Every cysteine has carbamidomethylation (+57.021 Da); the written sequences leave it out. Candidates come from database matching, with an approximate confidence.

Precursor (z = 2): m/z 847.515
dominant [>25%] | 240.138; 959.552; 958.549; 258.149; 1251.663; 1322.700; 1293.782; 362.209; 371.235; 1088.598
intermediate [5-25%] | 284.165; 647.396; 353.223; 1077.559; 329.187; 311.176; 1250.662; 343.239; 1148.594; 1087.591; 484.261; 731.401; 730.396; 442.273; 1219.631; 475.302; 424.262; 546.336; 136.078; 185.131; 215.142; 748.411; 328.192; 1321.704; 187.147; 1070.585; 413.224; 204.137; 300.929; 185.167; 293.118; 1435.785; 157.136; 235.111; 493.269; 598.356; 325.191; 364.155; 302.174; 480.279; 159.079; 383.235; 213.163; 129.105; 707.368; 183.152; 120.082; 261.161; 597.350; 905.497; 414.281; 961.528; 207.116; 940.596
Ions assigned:
y8 940.596
y11 1293.782
y11++ 647.396
b2 215.142
b3 302.174
b3-H2O 284.165
b4-H2O 383.235
a2 187.147
Likeliest peptide: TISVPQQLLAQQLVR, probability 0.90
Molecular formula: C75H132N22O22; Theoretical neutral mass: 1692.9887 Da; Share of listed intensity explained: 11%; Cleavages seen: 4 of 14; Stretches of unproven order: T1-I2, P5-Q7, L8-R15

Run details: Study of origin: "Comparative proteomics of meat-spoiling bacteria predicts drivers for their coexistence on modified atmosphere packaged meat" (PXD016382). Experimental condition: material: bacterial cells; medium: meat simulation medium; time: exponential growth phase. enzyme=trypsin. Fragmentation by HCD; spectra measured on Q Exactive HF-X.